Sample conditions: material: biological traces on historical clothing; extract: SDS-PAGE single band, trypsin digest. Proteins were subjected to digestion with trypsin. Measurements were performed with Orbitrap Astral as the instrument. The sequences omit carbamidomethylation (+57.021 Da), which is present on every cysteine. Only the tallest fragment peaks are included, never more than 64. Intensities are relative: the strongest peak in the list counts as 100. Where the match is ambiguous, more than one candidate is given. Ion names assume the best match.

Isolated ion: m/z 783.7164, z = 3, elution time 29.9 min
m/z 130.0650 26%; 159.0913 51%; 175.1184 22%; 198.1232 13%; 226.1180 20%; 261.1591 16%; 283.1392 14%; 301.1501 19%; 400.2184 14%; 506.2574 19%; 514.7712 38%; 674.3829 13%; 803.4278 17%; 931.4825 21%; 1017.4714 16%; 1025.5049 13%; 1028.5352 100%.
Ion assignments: y1 (175.1184), y6 (674.3829), y7 (803.4278), y8 (931.4825), y9 (1028.5352), y9++ (514.7712), b3 (301.1501), b4 (400.2184), y9-NH3++ (506.2574), b3-H2O (283.1392), internal PQ-CO (198.1232), internal PQ (226.1180), W immonium (159.0913)
Top hit: ATQVYDQDTWLPQETLDAVR
Reliability: highly likely
Modified residues: none
Formula: C103H157N27O36
Calculated monoisotopic mass: 2348.1285 Da
Error: -0.5 ppm
Precursor neutral mass: 2348.127 Da